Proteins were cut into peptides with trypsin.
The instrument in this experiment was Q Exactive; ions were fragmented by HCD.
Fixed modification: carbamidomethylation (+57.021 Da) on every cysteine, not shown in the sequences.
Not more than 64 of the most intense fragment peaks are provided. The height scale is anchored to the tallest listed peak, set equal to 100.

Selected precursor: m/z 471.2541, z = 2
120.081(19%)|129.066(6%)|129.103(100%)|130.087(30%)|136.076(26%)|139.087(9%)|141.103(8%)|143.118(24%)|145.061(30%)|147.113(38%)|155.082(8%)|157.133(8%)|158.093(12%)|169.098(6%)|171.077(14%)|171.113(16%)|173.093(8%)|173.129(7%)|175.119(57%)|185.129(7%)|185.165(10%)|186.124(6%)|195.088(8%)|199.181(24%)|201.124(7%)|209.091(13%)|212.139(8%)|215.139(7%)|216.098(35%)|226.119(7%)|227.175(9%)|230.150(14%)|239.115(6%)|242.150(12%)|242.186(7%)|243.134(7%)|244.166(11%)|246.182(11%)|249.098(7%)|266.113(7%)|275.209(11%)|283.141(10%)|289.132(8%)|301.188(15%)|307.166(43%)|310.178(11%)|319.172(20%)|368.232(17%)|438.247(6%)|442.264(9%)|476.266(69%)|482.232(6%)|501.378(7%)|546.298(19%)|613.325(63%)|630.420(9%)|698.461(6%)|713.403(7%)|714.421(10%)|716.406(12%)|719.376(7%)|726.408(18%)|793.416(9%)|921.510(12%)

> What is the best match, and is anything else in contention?
SGALHGLMR [98%]

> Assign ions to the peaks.
b2 = 145.061; y1-NH3 = 158.093; y1 = 175.119; b3 = 216.098; internal GAL = 242.150; y2-NH3 = 289.132; y5^2 = 307.166; y4 = 476.266; y5 = 613.325; y6 = 726.408